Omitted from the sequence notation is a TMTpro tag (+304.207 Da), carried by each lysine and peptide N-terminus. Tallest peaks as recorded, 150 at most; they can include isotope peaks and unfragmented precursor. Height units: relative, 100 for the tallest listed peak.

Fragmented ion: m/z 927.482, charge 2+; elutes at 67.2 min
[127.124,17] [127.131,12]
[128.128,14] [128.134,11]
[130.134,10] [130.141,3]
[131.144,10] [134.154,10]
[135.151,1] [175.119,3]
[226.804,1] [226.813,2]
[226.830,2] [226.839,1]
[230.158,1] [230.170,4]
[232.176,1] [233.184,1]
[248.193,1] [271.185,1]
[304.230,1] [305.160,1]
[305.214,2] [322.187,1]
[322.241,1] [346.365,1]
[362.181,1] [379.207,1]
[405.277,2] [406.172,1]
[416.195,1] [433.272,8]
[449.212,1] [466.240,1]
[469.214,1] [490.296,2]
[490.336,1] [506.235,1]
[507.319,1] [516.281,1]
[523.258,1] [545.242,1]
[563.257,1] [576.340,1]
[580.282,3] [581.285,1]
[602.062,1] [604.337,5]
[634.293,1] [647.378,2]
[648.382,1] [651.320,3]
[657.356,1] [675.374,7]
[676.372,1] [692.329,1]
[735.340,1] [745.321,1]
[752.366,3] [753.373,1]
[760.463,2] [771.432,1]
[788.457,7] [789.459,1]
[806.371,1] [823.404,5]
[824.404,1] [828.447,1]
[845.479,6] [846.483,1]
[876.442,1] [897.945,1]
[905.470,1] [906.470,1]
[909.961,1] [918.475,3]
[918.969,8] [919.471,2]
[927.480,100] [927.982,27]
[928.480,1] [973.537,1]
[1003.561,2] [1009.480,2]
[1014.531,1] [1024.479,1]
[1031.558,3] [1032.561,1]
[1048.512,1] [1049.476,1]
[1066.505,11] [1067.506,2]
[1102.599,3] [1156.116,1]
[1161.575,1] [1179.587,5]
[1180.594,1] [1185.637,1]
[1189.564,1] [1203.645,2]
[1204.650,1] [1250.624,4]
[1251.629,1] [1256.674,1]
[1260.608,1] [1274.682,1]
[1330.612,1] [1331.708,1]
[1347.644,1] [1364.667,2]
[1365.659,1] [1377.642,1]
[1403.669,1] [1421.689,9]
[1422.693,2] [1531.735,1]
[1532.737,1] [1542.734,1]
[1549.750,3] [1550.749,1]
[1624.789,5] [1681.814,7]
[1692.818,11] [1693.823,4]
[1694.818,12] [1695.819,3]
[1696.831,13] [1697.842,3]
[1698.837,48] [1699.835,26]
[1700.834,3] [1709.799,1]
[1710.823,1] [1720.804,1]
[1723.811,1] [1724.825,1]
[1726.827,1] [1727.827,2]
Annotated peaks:
175.119  y1 +R
322.187  y2 +F
379.207  y3 +G
466.240  y4 +S
523.258  y5 +G
580.282  y6 +G
651.320  y7 +A
752.366  y8 +T
823.404  y9 +A
1009.480  y10 +W
1066.505  y11 +G
1179.587  y12 +L
1250.624  y13 +A
1364.667  y14 +N
1421.689  y15 +G
433.272  b1 +Q
490.296  b2 +G
604.337  b3 +N
675.374  b4 +A
788.457  b5 +L
845.479  b6 +G
1031.558  b7 +W
1102.599  b8 +A
1203.645  b9 +T
1274.682  b10 +A
1331.708  b11 +G
305.160  y2-NH3
362.181  y3-NH3
449.212  y4-NH3
506.235  y5-NH3
563.257  y6-NH3
634.293  y7-NH3
735.340  y8-NH3
806.371  y9-NH3
1049.476  y11-NH3
1161.575  y12-H2O
1347.644  y14-NH3
1403.669  y15-H2O
657.356  b4-H2O
771.432  b5-NH3
828.447  b6-NH3
1014.531  b7-NH3
1185.637  b9-H2O
1256.674  b10-H2O
405.277  a1
576.340  a3
647.378  a4
760.463  a5
1003.561  a7
918.475  prec-H2O²⁺
918.969  prec-NH3²⁺
927.480  prec²⁺
416.195  internal GWAT
305.214  cleaved tag
127.124  reporter
127.131  reporter
128.128  reporter
128.134  reporter
130.134  reporter
130.141  reporter
131.144  reporter
134.154  reporter
135.151  reporter
581.285  y6+i
648.382  a4+i
676.372  b4+i
753.373  y8+i
789.459  b5+i
824.404  y9+i
846.483  b6+i
919.471  prec-NH3²⁺+i
927.982  prec²⁺+i
928.480  prec²⁺+2i
1032.561  b7+i
1067.506  y11+i
1180.594  y12+i
1204.650  b9+i
1251.629  y13+i
1365.659  y14+i
1422.693  y15+i
Proposed peptides:
#1 QGNALGWATAGGSGFR, 99%
Modifications: only the fixed ones
Bonds covered: 15 of 15
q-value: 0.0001
Precursor neutral mass: 1852.949 Da
Order not fixed by the main ion series: none

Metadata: The sample was digested using trypsin. Instrument of acquisition: Orbitrap Fusion Lumos.